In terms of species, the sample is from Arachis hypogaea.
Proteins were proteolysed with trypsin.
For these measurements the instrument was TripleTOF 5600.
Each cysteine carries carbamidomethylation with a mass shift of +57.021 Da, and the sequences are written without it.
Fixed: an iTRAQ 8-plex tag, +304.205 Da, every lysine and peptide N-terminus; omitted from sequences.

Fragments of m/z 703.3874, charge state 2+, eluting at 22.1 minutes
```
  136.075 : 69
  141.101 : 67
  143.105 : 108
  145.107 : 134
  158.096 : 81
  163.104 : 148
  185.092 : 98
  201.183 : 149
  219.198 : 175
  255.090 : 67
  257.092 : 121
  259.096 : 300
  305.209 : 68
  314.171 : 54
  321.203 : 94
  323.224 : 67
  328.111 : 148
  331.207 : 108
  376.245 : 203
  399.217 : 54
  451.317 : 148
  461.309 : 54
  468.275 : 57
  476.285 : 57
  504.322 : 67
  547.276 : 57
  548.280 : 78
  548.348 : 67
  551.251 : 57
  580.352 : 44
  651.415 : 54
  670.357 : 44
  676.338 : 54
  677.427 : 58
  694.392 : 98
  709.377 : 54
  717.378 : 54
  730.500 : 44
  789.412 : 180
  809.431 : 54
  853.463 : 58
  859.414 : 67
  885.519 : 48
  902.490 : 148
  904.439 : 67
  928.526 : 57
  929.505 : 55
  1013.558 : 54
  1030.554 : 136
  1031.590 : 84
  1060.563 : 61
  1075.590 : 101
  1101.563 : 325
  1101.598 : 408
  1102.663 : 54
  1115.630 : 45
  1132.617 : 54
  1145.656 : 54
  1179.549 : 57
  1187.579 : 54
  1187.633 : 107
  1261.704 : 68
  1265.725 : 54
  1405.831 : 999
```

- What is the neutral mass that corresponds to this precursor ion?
  The neutral mass is 1404.760 Da, from (m/z − 1.00728) × 2.

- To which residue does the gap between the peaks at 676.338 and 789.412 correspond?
  Between the peaks lies a gap of 113.074, matching leucine or isoleucine (L/I), for which the residue mass is 113.084.

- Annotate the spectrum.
  m/z 376.25: b1
m/z 789.41: y7
m/z 902.49: y8
m/z 1030.55: y9
m/z 331.21: y3
m/z 1075.59: b7
m/z 694.39: parent-H2O^2
m/z 305.21: cleaved tag
m/z 547.28: y5
m/z 928.53: b6-H2O
m/z 1132.62: b8
m/z 676.34: y6

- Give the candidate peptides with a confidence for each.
  AQILESEGVR
Reliability: firm, 99%

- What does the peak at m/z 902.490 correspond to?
  Peak m/z 902.490 -> y8: the last 8 residues (ILESEGVR), charge 1+.

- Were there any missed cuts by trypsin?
  There are none.

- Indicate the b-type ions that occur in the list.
  b1, b7 and b8.